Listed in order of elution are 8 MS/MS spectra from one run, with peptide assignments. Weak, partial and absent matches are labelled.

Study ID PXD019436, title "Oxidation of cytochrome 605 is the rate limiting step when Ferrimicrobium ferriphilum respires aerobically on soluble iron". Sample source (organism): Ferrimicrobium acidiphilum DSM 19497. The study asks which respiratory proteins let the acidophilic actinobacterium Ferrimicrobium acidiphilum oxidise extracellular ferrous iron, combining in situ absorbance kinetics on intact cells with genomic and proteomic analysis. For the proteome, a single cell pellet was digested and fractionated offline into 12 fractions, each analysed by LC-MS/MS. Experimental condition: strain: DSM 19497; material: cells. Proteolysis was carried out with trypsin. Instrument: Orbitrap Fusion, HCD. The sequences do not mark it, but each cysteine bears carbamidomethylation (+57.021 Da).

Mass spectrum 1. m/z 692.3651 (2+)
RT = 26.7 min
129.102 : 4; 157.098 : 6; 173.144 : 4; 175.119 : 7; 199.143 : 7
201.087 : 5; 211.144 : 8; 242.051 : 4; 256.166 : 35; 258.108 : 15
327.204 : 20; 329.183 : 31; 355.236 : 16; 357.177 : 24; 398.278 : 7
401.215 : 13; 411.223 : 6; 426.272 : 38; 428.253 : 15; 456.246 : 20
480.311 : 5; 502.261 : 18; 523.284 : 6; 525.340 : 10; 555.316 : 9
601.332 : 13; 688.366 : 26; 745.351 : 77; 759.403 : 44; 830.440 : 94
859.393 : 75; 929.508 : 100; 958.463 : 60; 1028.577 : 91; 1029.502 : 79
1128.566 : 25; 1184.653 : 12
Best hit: GVVVAVNPTEAGDR [very high]
Error: +0.2 ppm; Explained intensity: 45%; Bonds covered: 7 of 13; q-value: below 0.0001; Species: Ferrimicrobium acidiphilum
Ion assignments: 129.102 a2, 157.098 b2, 175.119 y1, 199.143 internal VV, 201.087 internal EA, 256.166 b3, 258.108 internal EAG, 355.236 b4, 398.278 a5, 426.272 b5, 525.340 b6, 745.351 y7, 859.393 y8, 958.463 y9, 1029.502 y10, 1128.566 y11

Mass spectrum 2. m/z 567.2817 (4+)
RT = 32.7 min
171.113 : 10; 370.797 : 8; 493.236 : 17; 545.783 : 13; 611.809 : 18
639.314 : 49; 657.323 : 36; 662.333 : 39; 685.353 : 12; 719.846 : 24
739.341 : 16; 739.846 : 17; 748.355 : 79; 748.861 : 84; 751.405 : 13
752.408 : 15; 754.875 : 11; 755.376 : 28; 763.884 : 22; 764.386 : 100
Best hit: ELREELGDTDQEVKDFVSR selected as M+1 [high]
Explained intensity: 65%; Bonds covered: 6 of 18; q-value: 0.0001; Species: Ferrimicrobium acidiphilum
Ion assignments: 171.113 internal LG, 545.783 y9-NH3++, 611.809 y10++, 639.314 b5-H2O, 657.323 b5, 662.333 y11++, 719.846 y12++, 739.846 y13-NH3++, 748.355 y13++, 748.861 y13++ M+1, 751.405 y6, 752.408 y6 M+1

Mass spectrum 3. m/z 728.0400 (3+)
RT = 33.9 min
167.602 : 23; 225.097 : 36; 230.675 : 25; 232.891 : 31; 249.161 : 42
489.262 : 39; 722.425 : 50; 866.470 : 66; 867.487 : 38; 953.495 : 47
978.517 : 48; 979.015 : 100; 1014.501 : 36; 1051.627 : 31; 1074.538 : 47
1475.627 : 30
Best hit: LYAAYHAAVNNQGSPTAILAH [moderate]
Ion assignments: 249.161 a2, 489.262 y10-NH3++, 722.425 y7, 866.470 y9, 953.495 y19++, 978.517 b19++, 979.015 b19++ M+1, 1074.538 b10

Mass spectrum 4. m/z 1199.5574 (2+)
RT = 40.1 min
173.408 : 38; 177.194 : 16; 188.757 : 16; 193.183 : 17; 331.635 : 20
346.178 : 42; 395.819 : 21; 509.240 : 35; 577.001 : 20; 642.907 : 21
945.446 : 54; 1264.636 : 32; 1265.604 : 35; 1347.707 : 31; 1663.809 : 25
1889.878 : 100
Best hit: TPFYPEGGGQVGDTGWIN(+0.98)AAGFR [low]
Ion assignments: 346.178 b3, 509.240 b4, 945.446 y19++, 1265.604 y12, 1663.809 y17, 1889.878 y19

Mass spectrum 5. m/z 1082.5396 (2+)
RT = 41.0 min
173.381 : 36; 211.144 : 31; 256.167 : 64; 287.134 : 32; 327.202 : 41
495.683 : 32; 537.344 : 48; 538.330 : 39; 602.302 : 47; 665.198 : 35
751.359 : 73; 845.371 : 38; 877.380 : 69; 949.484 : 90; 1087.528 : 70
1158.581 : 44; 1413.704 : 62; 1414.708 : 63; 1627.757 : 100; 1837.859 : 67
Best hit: VGVAPLPTFSGHSYPGYSTIGG [low]
Ion assignments: 211.144 internal PL, 256.167 b3, 327.202 b4, 537.344 b6, 751.359 y8, 1413.704 b14, 1414.708 b14 M+1, 1627.757 y16, 1837.859 y18

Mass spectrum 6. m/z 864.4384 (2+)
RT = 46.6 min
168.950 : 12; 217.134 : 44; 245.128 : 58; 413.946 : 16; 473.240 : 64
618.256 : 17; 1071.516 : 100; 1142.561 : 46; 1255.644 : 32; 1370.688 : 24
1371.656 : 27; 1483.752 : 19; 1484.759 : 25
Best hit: PFLDLAPETWYFTK [high]
Error: +0.9 ppm; Explained intensity: 85%; Bonds covered: 5 of 13; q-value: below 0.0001; Species: Ferrimicrobium acidiphilum
Ion assignments: 217.134 a2, 245.128 b2, 473.240 b4, 1071.516 y8, 1142.561 y9, 1255.644 y10, 1370.688 y11, 1483.752 y12, 1484.759 y12 M+1

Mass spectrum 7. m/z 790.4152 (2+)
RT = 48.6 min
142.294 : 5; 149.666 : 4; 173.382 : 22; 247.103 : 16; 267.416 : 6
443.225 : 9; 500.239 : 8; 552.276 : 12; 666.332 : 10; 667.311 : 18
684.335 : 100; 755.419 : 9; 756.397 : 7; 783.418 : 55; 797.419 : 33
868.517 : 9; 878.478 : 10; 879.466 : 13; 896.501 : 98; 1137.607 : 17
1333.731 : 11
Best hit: IHFNTAVLPSGPVNN [high]
Error: +0.3 ppm; Explained intensity: 60%; Bonds covered: 4 of 14; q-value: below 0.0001; Species: Ferrimicrobium acidiphilum
Ion assignments: 247.103 y2, 443.225 y4, 552.276 internal PSGPVN, 666.332 b6-H2O, 755.419 a7, 783.418 b7, 797.419 y8, 879.466 b8-NH3, 896.501 b8, 1137.607 b11, 1333.731 b13

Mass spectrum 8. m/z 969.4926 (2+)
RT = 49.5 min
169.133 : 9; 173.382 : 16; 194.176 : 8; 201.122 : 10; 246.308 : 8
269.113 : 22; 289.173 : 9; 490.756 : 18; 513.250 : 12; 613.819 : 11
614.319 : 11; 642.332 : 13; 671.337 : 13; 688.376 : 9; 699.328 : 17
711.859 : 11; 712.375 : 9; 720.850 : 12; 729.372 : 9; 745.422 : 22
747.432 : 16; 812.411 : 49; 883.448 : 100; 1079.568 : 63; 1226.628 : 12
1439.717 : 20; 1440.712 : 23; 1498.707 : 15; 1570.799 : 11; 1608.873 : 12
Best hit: FLHDWLAPVFGSSLVSY [very high]
Error: -0.9 ppm; Explained intensity: 70%; Bonds covered: 11 of 16; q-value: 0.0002; Species: Ferrimicrobium acidiphilum
Ion assignments: 201.122 internal SL, 269.113 y2, 490.756 b8++, 513.250 b4, 613.819 b10++, 614.319 b10++ M+1, 642.332 b11++, 699.328 b5, 729.372 b13++, 812.411 b6, 883.448 b7, 1079.568 b9, 1226.628 b10, 1439.717 b13-H2O, 1440.712 b13-H2O M+1, 1570.799 b14